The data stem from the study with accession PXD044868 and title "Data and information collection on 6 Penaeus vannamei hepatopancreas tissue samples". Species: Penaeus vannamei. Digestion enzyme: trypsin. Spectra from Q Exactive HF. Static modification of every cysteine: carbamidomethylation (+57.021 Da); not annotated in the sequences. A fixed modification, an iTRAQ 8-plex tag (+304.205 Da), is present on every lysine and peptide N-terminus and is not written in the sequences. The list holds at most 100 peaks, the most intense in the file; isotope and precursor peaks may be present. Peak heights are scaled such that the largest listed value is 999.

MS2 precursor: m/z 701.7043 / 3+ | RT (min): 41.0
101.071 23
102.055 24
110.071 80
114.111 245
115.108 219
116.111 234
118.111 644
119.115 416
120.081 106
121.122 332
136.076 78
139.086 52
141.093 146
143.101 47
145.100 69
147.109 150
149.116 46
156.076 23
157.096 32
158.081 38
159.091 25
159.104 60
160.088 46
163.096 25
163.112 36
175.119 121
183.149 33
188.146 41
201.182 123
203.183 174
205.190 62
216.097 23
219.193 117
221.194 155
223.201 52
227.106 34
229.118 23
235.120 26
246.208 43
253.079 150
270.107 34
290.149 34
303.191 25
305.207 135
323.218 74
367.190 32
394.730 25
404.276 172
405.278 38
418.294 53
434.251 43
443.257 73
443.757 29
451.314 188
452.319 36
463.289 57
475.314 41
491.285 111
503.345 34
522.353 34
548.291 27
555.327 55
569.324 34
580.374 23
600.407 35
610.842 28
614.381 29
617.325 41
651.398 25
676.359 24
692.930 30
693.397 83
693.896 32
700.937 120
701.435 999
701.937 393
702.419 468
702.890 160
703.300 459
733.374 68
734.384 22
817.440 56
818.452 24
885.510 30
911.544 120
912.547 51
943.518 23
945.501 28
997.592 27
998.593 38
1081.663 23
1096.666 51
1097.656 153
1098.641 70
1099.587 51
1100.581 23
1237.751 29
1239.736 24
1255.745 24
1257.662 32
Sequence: ENQGPLNTQSIAELER
Assignment confidence: 90%
Other candidates: none found
Formula: C81[13C]7H147N26[15N]O32
Monoisotopic mass: 2102.0911 Da
Mass error: +0.0 ppm
Bonds covered: 9 of 15
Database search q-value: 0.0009
Source protein: Leucine-rich PPR motif-containing protein, mitochondrial (C7M84_015486, A0A423SQJ1)
Residues whose order the peaks leave open: P5-L6, N7-T8, S10-I11, A12-E15
Explained peaks: 101.071 = immonium Q; 102.055 = immonium E; 114.111 = reporter; 115.108 = reporter; 116.111 = reporter; 118.111 = reporter; 119.115 = reporter; 121.122 = reporter; 175.119 = y1; 434.251 = b1; 548.291 = b2; 617.325 = y5; 676.359 = b3; 733.374 = b4; 734.384 = b4 M+1; 817.440 = y7; 943.518 = b6; 945.501 = y8